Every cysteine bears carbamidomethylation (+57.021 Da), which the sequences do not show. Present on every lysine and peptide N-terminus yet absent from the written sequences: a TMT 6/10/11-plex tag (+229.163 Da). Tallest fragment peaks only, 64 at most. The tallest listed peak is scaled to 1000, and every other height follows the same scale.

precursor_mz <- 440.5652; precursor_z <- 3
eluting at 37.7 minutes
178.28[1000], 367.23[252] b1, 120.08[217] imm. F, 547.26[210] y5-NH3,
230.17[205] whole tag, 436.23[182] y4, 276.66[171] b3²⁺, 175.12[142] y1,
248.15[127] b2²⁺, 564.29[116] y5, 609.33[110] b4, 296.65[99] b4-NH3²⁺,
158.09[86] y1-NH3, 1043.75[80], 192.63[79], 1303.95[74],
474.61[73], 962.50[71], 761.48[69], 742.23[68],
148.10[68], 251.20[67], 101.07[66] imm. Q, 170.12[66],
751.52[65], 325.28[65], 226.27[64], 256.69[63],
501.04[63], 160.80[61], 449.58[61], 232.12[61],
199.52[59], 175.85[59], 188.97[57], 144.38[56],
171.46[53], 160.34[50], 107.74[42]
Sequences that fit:
* HQGGFQGGFR: almost certain, 99%
Modifications: only the fixed ones; Calculated mass: 1318.6734 Da; Precursor mass error: +0.3 ppm; Intensity explained: 43%; Backbone bonds with an ion: 7 of 9; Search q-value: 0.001; Neutral mass: 1318.674 Da; Cleavage: one end was not made by the enzyme

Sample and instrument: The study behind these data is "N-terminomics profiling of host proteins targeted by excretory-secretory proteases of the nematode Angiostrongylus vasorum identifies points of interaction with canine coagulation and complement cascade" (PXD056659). The study covers Canis lupus familiaris and Angiostrongylus vasorum. Sample details: material: serum; health: healthy; tmt channels: Angiostrongylus vasorum ESP-treated and PBS control, 5 dogs each; extract: post-polymer N-terminal peptides (TAILS). Digestion enzyme: trypsin. Instrument and fragmentation method: Orbitrap Fusion Lumos, HCD.